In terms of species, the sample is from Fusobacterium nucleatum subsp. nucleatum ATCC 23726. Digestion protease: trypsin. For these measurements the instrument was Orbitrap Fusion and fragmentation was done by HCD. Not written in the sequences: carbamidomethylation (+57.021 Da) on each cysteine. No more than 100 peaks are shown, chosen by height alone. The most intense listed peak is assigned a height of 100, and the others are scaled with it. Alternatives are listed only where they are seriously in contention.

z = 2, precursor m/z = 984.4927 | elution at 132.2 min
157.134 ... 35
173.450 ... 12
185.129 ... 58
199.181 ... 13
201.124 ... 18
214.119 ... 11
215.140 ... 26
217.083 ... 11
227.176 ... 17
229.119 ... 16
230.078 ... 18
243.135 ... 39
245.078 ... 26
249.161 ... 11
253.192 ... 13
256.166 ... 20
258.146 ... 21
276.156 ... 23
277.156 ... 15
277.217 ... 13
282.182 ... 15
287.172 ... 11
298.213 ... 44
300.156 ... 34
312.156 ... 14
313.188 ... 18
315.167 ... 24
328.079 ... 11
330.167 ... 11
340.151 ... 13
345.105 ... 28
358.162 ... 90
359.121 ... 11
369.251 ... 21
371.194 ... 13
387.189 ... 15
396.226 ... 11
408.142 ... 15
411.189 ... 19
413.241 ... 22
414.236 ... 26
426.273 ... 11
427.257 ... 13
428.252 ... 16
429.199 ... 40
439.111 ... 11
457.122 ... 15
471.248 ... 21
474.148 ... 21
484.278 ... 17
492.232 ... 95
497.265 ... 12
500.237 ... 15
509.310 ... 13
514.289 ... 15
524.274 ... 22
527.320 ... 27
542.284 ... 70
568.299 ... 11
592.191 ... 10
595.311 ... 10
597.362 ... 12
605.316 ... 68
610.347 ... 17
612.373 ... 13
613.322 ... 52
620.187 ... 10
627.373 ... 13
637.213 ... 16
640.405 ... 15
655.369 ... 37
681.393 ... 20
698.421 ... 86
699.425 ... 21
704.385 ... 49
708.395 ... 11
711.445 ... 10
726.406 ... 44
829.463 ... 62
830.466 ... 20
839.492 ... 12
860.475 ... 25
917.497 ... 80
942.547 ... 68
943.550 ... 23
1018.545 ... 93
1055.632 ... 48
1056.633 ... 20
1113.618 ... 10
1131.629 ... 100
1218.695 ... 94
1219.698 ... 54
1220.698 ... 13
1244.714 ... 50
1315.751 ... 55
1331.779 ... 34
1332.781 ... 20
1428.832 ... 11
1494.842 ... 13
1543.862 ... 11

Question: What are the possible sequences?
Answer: DNDEYIYILMPLALRE
ID confidence: high

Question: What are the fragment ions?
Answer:
b2+: 230.078
int. PLA: 282.182
int. LAL: 298.213
b3-NH3+: 328.079
b3+: 345.105
int. NDE: 359.121
int. DEY: 408.142
b4-NH3+: 457.122
b4+: 474.148
b5-NH3+: 620.187
b5+: 637.213
y6-NH3+: 681.393
y6+: 698.421
y6+ 13C: 699.425
y7+: 829.463
y7+ 13C: 830.466
y8+: 942.547
y8+ 13C: 943.550
y9+: 1055.632
y9+ 13C: 1056.633
y10+: 1218.695
y10+ 13C: 1219.698
y10+ 13C2: 1220.698
y11+: 1331.779
y11+ 13C: 1332.781
y12+: 1494.842